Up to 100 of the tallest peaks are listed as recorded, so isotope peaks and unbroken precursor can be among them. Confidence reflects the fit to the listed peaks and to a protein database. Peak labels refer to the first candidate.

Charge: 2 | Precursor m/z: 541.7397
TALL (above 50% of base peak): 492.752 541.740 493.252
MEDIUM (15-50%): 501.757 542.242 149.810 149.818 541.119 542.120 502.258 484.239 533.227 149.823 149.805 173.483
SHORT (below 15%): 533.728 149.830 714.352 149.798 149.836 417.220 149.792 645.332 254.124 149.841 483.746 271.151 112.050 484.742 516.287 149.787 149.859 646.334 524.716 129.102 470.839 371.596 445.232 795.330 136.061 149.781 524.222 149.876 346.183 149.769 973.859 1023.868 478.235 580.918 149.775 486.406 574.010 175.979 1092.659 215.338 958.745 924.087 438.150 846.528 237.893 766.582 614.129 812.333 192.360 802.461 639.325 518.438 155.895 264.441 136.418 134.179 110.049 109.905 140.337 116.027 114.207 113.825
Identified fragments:
y4	346.18
y5	417.22
y6	516.29
y7	645.33
y8	812.33
b2	271.15
b3	438.15
y8-H3PO4	714.35
b2-NH3	254.12
b6-H3PO4	639.33
precursor-H3PO4++	492.75
precursor-NH3++	533.23
precursor++	541.74
precursor-H3PO4++ isotope	493.25
precursor-NH3++ isotope	533.73
precursor++ isotope	542.24
y7 isotope	646.33
Putative peptide: NRS(+79.97)EVAGGGR
Match confidence: almost certain, 99%
Modified residues: phosphorylation on S3 | Theoretical neutral mass: 1081.4666 Da | Precursor error: -1.6 ppm | Cleavages seen: 5 of 9 | Species: Alicyclobacillus acidoterrestris | Order not shown by the fragments: N1-R2, G7-R10

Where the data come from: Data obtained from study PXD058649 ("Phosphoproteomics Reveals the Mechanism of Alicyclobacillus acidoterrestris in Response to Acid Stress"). The origin of the sample is Alicyclobacillus acidoterrestris. Sample conditions: material: cells; medium: AAM medium. The sample was digested using trypsin. The instrument was Q Exactive HF, and the fragmentation method was HCD.